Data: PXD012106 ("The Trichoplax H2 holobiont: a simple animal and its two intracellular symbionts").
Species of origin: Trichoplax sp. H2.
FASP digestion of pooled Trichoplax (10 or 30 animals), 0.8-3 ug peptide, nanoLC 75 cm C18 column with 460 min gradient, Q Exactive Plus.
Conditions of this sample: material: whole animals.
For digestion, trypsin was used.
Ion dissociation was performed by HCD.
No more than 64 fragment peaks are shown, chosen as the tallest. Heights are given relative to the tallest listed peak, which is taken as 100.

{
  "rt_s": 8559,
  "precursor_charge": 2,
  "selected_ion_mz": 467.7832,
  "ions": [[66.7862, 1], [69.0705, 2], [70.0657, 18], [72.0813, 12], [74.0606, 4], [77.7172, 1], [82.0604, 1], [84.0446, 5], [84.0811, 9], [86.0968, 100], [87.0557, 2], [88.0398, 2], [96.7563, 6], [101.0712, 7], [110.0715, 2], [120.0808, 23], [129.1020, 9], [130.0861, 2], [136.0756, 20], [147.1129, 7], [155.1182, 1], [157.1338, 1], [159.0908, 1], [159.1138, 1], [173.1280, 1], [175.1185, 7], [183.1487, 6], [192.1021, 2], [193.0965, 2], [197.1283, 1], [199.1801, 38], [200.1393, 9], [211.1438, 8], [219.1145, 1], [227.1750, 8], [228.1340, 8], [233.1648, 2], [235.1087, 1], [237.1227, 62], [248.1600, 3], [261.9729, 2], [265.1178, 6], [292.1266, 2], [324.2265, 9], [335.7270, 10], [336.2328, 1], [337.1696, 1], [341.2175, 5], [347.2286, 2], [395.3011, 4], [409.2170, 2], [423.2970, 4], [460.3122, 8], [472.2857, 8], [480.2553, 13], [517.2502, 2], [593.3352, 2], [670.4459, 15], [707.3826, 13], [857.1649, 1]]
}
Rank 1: TYPLLVTK (0.98)
Molecular formula: C45H75N9O12
Mass error: -1.8 ppm
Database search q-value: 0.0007
Labelled peaks:
70.0657	immonium P
72.0813	immonium V
74.0606	a1
84.0811	immonium K-17
86.0968	immonium L/I
129.1020	y1-18
130.0861	y1-17
136.0756	immonium Y
147.1129	y1
183.1487	PL-28 internal
199.1801	LL-28 internal
211.1438	PL internal
227.1750	LL internal
237.1227	a2
248.1600	y2
265.1178	b2
324.2265	PLL internal
335.7270	y6(2+)
347.2286	y3
423.2970	PLLV internal
460.3122	y4
670.4459	y6